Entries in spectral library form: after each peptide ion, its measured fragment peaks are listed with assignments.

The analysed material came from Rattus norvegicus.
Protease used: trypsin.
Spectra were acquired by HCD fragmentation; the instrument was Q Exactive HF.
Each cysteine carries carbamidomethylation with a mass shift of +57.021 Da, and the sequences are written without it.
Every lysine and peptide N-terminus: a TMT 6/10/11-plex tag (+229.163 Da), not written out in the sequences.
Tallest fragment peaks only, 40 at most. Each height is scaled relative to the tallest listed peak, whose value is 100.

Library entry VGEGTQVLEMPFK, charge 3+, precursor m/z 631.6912
[101.071:9] "immonium Q"
[104.053:12] "immonium M"
[159.092:4]
[230.171:16] "cleaved tag"
[243.134:10] "internal LE"
[288.203:4]
[304.286:4]
[310.703:14] "y3++"
[328.184:11]
[376.275:38] "y1"
[392.214:13]
[399.165:5]
[401.216:6]
[433.299:8]
[447.311:5]
[450.752:9]
[477.324:4]
[515.305:7] "b3"
[523.345:20] "y2"
[536.306:17]
[543.370:19]
[572.325:6] "b4"
[619.390:8]
[620.398:100] "y3"
[640.386:5]
[655.361:5] "b5-H2O"
[673.372:11] "b5"
[729.406:7]
[751.439:18] "y4"
[773.438:4] "a6"
[801.432:65] "b6"
[826.473:5]
[860.464:4]
[880.488:10] "y5"
[900.498:41] "b7"
[941.529:6]
[970.529:4]
[993.555:5] "y6"
[1013.581:8] "b8"
[1142.638:12] "b9"
Probability correct: 0.99

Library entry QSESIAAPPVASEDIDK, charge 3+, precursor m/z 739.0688
[110.072:6]
[120.081:5]
[136.076:5]
[169.134:5] "internal PV-CO"
[195.112:5] "internal PP"
[197.128:4] "internal PV"
[230.171:18] "cleaved tag"
[248.181:10]
[266.187:7]
[294.182:18] "y3-NH3++"
[365.219:19] "internal APPV"
[376.276:40] "y1"
[378.708:6]
[423.234:10]
[452.251:5] "internal PPVAS"
[491.303:32] "y2"
[507.281:5]
[574.301:6] "b3"
[601.828:8] "y9++"
[602.333:12]
[604.388:17] "y3"
[641.352:8] "y10-H2O++"
[643.328:8] "b4-H2O"
[650.355:82] "y10++"
[661.337:22] "b4"
[696.320:13]
[717.398:5]
[719.415:23] "y4"
[746.425:5] "a5"
[774.421:25] "b5"
[845.458:58] "b6"
[848.458:9] "y5"
[888.498:6] "a7"
[916.495:100] "b7"
[924.434:5]
[935.490:22] "y6"
[1006.527:18] "y7"
[1105.597:5] "y8"
[1202.648:16] "y9"
[1299.702:10] "y10"
Probability correct: 0.99

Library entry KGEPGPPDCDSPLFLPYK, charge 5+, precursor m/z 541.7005
[101.072:9]
[102.055:15] "immonium E"
[120.081:82] "immonium F"
[133.043:7] "immonium C(cam)"
[143.118:7]
[183.150:9] "internal PL-CO"
[211.145:8] "internal PL"
[230.170:22] "cleaved tag"
[318.700:31] "y3++"
[376.276:83] "y1"
[387.250:17] "b3++"
[455.283:7] "b5-H2O++"
[463.787:7]
[464.288:88] "b5++"
[473.292:11]
[489.368:15]
[490.319:100]
[512.814:9] "b6++"
[539.340:27] "y2"
[558.838:59]
[562.286:8]
[589.388:26]
[590.407:34]
[611.826:11]
[618.372:6]
[618.855:27] "b8++"
[632.373:75]
[636.393:84] "y3"
[660.426:16]
[675.851:13]
[688.915:43]
[739.880:17]
[749.478:7] "y4"
[752.936:8]
[753.436:77]
[756.379:15] "b10++"
[788.955:48]
[790.893:28] "b11-H2O++"
[799.900:33] "b11++"
[904.969:11] "b13++"
Probability correct: 0.99

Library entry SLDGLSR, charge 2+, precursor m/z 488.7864
[101.071:15]
[102.056:8]
[110.072:28]
[112.087:16] "immonium R-NH3"
[116.071:10]
[136.076:34]
[158.093:25] "y1-NH3"
[175.119:100] "y1"
[192.644:10]
[230.170:46] "cleaved tag"
[245.125:10] "y2-NH3"
[262.151:12] "y2"
[276.166:11]
[286.151:11]
[287.155:11]
[288.203:25]
[359.211:7]
[374.260:19]
[376.276:34]
[407.730:9]
[432.257:27] "y4"
[471.275:11]
[471.760:16]
[479.782:10] "p-H2O++"
[537.325:9]
[539.340:11]
[545.314:20] "b3"
[564.311:9]
[602.334:19] "b4"
[660.376:8] "y6"
[677.396:10]
[687.430:8]
[688.371:20]
[715.415:12] "b5"
[801.456:10]
[802.447:8] "b6"
[817.454:9]
[818.450:26]
[819.447:32]
[821.446:30]
Probability correct: 0.95